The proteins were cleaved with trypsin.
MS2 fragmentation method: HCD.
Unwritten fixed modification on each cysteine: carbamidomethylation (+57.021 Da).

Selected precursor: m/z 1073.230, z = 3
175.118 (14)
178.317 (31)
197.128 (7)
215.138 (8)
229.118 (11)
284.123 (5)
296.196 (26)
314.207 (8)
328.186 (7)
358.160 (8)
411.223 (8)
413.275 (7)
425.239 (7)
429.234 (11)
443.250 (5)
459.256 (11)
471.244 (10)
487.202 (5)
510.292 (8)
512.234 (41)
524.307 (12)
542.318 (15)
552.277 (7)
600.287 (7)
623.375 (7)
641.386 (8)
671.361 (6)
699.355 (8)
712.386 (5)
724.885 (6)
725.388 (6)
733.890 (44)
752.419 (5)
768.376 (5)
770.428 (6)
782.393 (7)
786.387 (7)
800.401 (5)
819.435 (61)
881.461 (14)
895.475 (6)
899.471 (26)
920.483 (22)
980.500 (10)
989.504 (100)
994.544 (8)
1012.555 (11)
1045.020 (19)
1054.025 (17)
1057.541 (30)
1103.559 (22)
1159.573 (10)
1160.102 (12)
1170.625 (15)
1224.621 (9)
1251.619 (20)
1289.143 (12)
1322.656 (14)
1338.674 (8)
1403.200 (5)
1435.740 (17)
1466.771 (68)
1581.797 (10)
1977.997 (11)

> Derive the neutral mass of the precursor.
That works out to 3216.668 Da: (m/z − 1.00728) × 3.

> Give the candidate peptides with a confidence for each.
ITVVEVEEIVEPGELDPAQIHTPGIYVDR
Confidence: secure

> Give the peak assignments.
y18++ (989.504); y13+ (1466.771); y7+ (819.435); y13++ (733.890); int(PGELD) (512.234); y9+ (1057.541); b8+ (899.471); b3-H2O+ (296.196); y8+ (920.483); y20++ (1103.559); y19-H2O++ (1045.020); y19++ (1054.025); b5+ (542.318); y10+ (1170.625); b8-H2O+ (881.461); y1+ (175.118); b5-H2O+ (524.307); y23++ (1289.143); y21++ (1160.102); b9+ (1012.555); int(VE) (229.118); int(TVVE) (429.234); y18+ (1977.997); int(VEEI) (471.244); y18-H2O++ (980.500); y14+ (1581.797); y22++ (1224.621); b6+ (641.386); b9-H2O+ (994.544); b3+ (314.207); y24++ (1338.674); int(EVE) (358.160); b2+ (215.138); b4+ (413.275); y14-H2O++ (782.393); y4+ (552.277); b6-H2O+ (623.375); int(VVE) (328.186); b2-H2O+ (197.128); b7+ (770.428); y13-H2O++ (724.885); y13-H2O++ iso1 (725.388); y25++ (1403.200); int(EVEE) (487.202); int(EPG) (284.123); b7-H2O+ (752.419)